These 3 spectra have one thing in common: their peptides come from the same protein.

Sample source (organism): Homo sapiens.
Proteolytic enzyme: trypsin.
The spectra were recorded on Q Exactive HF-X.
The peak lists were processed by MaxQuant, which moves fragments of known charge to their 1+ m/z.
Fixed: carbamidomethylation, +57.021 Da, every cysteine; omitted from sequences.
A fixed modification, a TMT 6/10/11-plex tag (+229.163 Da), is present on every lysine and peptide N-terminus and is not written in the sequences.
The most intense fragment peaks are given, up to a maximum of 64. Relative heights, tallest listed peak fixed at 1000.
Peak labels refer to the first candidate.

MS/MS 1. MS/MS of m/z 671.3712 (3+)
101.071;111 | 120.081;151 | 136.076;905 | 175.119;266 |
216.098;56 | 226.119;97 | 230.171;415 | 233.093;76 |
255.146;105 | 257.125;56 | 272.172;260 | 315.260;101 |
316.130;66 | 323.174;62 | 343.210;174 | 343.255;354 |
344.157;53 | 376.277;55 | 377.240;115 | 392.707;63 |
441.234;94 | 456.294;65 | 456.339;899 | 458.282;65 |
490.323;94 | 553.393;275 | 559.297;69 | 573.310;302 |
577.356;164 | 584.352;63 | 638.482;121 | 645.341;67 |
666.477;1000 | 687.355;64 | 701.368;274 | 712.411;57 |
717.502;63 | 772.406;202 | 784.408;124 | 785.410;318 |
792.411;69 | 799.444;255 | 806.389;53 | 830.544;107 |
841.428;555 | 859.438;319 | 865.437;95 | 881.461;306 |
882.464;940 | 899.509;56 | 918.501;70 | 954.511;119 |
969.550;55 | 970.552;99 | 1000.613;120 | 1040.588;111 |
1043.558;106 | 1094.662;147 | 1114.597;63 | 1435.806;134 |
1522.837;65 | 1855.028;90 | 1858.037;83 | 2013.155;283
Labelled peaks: 175.119 y1 +R; 272.172 y2 +P; 343.210 y3 +A; 456.294 y4 +L; 584.352 y5 +Q; 712.411 y6 +Q; 799.444 y7 +S; 969.550 y9 +AV; 1040.588 y10 +A; 458.282 b2 +DL; 573.310 b3 +D; 701.368 b4 +Q; 772.406 b5 +A; 859.438 b6 +S; 1043.558 b8 +LA; 1114.597 b9 +A; 255.146 y2-NH3; 841.428 b6-H2O; 954.511 b7-H2O; 344.157 SQQ internal; 101.071 immonium Q; 230.171 cleaved tag
Putative peptide: DLDQASLAAVSQQLAPR, probability 98%

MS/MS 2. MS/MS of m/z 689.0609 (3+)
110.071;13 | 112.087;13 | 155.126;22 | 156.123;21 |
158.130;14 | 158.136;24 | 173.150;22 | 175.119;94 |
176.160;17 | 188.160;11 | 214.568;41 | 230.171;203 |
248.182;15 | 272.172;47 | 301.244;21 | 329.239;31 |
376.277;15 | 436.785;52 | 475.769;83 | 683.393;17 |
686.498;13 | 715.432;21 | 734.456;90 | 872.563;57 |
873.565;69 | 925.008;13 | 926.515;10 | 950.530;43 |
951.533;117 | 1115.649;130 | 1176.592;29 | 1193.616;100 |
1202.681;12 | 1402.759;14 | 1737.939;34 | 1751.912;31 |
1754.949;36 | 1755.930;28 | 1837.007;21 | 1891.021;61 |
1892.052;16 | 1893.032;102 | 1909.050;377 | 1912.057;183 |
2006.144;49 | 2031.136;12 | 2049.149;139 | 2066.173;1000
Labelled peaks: 175.119 y1 +R; 734.456 y4 +AMK; 950.530 y6 +SE; 475.769 y6²⁺; 1193.616 y8 +QD; 329.239 b1 +V; 686.498 b2 +K; 872.563 b4 +AD; 436.785 b4²⁺; 1115.649 b6 +QD; 1202.681 b7 +S; 1402.759 b9 +EA; 1176.592 y8-NH3; 301.244 a1; 683.393 precursor-NH3³⁺; 112.087 immonium R-NH3; 230.171 cleaved tag
Putative peptide: VKADQDSEAMKR, probability 99%

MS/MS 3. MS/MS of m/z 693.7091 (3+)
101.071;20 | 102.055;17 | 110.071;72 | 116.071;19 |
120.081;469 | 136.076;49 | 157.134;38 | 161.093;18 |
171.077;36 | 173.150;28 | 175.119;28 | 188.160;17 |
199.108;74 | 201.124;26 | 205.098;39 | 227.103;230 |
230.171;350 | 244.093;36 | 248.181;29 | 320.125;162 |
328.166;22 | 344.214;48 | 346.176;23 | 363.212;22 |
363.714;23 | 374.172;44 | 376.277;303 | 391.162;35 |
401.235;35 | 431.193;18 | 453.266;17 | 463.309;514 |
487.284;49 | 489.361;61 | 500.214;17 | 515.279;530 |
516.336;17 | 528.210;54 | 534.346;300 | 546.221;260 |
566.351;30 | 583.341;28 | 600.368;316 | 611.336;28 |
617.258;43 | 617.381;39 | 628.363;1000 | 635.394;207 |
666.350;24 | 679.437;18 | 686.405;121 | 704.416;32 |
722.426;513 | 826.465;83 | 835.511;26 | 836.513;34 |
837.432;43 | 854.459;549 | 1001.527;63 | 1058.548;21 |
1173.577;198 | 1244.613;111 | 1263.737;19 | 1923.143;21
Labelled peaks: 376.277 y1 +K; 463.309 y2 +S; 534.346 y3 +A; 635.394 y4 +T; 722.426 y5 +S; 835.511 y6 +I; 344.214 b1 +N; 401.235 b2 +G; 515.279 b3 +N; 628.363 b4 +L; 854.459 b6 +PE; 1001.527 b7 +F; 1058.548 b8 +G; 1173.577 b9 +D; 1244.613 b10 +A; 516.336 y3-H2O; 617.381 y4-H2O; 704.416 y5-H2O; 611.336 b4-NH3; 837.432 b6-NH3; 487.284 a3; 600.368 a4; 826.465 a6; 199.108 PE-CO internal; 201.124 IS internal; 205.098 FG internal; 227.103 PE internal; 244.093 GDA internal; 320.125 FGD internal; 374.172 PEF internal; 391.162 FGDA internal; 431.193 PEFG internal; 546.221 PEFGD internal; 617.258 PEFGDA internal; 102.055 immonium E; 120.081 immonium F; 230.171 cleaved tag
Putative peptide: NGNLPEFGDAISTASK, probability 99%

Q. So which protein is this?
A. Talin-1 (TLN1, Q9Y490).